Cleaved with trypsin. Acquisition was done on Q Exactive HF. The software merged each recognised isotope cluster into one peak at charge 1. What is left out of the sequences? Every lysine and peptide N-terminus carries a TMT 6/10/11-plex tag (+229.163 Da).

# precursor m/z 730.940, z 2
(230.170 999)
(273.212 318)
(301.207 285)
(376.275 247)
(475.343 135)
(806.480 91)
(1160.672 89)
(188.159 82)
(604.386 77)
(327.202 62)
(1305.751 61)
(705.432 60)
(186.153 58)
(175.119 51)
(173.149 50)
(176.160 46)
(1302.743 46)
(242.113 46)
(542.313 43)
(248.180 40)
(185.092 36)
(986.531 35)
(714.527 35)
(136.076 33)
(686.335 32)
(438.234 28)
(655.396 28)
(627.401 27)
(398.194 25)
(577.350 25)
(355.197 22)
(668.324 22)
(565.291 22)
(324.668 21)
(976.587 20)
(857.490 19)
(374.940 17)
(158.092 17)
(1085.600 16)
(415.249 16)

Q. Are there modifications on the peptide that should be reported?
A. Modifications to report: none.

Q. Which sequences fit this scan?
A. APSGLTTEVK (0.99)

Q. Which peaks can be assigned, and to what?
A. 230.17: cleaved tag; 273.21: a1; 301.21: b1; 376.28: y1; 475.34: y2; 806.48: y5; 1160.67: y9; 604.39: y3; 705.43: y4; 242.11: int. PSG; 542.31: b4; 185.09: int. PS; 986.53: b8; 655.40: b5; 627.40: a5; 355.20: int. PSGL; 976.59: y7; 857.49: b7; 1085.60: b9